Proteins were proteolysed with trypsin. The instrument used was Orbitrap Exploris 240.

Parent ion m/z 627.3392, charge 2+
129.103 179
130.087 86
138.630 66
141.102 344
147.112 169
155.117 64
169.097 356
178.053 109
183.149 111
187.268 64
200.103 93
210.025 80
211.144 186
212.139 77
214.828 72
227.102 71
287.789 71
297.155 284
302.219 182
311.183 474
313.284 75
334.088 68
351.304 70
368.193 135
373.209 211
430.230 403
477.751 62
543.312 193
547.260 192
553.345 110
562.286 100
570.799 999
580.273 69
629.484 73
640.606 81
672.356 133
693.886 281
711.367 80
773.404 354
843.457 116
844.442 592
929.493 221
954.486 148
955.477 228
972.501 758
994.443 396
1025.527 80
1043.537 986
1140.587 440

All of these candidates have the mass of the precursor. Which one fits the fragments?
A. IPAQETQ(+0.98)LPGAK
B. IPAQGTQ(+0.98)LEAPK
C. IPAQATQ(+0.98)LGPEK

Option: C; peptide: IPAQATQ(+0.98)LGPEK. Per candidate, the matched b and y ions number 7 for A, 7 for B and 13 for C.

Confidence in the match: 99%
What each peak is: 147.112 y1, 373.209 y3, 430.230 y4, 543.312 y5, 672.356 y6, 773.404 y7, 844.442 y8, 972.501 y9, 1043.537 y10, 1140.587 y11, 570.799 y11^2, 211.144 b2, 711.367 b7, 129.103 y1-H2O, 130.087 y1-NH3, 954.486 y9-H2O, 955.477 y9-NH3, 477.751 y9-H2O^2, 1025.527 y10-H2O, 562.286 y11-NH3^2, 183.149 a2, 141.102 internal PA-CO, 169.097 internal PA, 200.103 internal AQ, 227.102 internal PE, 297.155 internal PAQ, 368.193 internal PAQA